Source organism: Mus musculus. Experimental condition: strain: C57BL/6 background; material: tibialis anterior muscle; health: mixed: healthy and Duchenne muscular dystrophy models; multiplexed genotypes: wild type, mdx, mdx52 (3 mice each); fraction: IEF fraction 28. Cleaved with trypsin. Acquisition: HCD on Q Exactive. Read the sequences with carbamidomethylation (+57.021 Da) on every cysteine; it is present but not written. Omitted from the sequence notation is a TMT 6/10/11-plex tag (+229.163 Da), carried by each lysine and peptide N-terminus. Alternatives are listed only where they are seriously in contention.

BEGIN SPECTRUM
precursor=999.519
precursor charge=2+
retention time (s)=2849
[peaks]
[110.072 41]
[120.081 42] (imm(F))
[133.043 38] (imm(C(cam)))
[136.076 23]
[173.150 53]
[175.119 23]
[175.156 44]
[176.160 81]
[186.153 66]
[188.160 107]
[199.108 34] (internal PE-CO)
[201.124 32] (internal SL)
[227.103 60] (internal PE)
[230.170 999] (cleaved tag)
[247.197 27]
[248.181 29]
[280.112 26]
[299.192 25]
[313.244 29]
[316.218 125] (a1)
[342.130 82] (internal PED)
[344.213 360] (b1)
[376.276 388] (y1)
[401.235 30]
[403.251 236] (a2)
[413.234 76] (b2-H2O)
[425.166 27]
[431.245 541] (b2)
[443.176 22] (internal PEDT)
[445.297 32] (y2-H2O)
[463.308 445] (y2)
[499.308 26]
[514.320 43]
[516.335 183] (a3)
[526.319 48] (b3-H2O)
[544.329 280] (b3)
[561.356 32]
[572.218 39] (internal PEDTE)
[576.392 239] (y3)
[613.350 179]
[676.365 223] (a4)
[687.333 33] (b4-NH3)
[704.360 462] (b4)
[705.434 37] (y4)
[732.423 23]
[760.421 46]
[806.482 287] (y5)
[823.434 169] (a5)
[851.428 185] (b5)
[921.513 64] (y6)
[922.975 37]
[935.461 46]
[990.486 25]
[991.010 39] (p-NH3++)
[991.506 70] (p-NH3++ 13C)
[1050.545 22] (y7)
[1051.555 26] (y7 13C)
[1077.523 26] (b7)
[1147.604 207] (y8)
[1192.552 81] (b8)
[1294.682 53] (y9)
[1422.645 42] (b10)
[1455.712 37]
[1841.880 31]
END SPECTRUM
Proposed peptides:
1. NSLCFPEDTEISK	99%
PTMs: only the fixed ones
Molecular formula: C81[13C]8H142N18[15N]2O29S
Calculated monoisotopic mass: 1997.0181 Da
Backbone bonds with an ion: 12 of 12
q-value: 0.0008
From protein: Rho-associated protein kinase 2 (Rock2, P70336)
Residues: 311-323
Organism: Mus musculus
Residues whose order the peaks leave open: none